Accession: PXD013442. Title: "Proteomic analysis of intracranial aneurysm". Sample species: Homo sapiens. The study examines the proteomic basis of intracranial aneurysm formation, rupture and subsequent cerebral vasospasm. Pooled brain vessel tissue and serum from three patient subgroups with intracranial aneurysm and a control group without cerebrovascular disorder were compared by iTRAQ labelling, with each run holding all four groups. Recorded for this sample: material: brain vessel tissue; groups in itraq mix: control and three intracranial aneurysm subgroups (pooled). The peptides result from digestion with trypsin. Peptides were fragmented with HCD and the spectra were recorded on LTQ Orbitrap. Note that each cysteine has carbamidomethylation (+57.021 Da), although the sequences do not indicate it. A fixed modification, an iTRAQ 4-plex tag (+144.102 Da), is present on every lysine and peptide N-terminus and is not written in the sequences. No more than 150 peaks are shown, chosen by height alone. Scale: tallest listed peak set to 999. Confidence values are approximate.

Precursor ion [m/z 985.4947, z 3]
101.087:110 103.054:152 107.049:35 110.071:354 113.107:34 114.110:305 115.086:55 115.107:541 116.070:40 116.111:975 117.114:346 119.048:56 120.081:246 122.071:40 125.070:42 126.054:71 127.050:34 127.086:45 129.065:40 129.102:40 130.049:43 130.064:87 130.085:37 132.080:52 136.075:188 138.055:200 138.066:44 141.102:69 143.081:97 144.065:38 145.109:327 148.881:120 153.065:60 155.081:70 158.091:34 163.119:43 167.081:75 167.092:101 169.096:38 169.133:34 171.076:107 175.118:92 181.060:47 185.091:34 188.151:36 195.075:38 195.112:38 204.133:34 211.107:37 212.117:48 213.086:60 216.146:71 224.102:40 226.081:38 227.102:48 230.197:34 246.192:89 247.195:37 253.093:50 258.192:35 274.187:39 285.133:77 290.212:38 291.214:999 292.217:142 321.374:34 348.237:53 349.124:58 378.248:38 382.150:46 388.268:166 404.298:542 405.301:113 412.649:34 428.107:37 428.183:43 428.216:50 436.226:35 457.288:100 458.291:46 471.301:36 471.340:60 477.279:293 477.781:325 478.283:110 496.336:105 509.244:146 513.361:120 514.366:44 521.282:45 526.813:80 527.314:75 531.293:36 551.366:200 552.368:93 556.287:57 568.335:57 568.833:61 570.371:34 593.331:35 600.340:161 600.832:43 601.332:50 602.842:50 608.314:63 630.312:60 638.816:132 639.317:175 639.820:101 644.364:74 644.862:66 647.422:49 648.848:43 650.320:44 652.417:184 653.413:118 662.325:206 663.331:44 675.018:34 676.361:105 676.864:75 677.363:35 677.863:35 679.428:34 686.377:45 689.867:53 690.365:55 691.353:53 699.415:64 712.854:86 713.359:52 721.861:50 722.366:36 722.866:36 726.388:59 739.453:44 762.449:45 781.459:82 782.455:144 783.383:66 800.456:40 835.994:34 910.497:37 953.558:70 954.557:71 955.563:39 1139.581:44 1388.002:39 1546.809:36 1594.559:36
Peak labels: 291.214 y1+; 404.298 y2+; 551.366 y3+; 652.417 y4+; 781.459 y5+; 910.497 y6+; 638.816 y9++; 258.192 b1+; 513.361 b3+; 739.453 b5+; 953.558 b7+; 477.279 b7++; 526.813 b8++; 274.187 y1-NH3+; 496.336 b3-NH3+; 721.861 b11-H2O++; 230.197 a1+; 110.071 immonium H; 120.081 immonium F; 145.109 intact tag; 114.110 tag reporter; 115.107 tag reporter; 116.111 tag reporter; 117.114 tag reporter; 292.217 y1+ isotope; 405.301 y2+ isotope; 477.781 b7++ isotope; 478.283 b7++ 2nd isotope; 514.366 b3+ isotope; 527.314 b8++ isotope; 552.368 y3+ isotope; 639.317 y9++ isotope; 639.820 y9++ 2nd isotope; 722.366 b11-H2O++ isotope; 722.866 b11-H2O++ 2nd isotope; 954.557 b7+ isotope; 955.563 b7+ 2nd isotope
First choice: LVRPEVDVM[Oxidation]CTAFHDNEETFLK
Chance of being right: 0.99
Formula: C124[13C]6H204N32[15N]2O40S2; Matched intensity: 52%; Cleavages seen: 12 of 21; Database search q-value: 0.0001; From protein: Albumin (ALB, P02768); Species: Homo sapiens; Observed mass: 2953.462 Da; Stretches of unproven order: V2-R3, P4-E5, V6-D7, M9-F13, H14-N16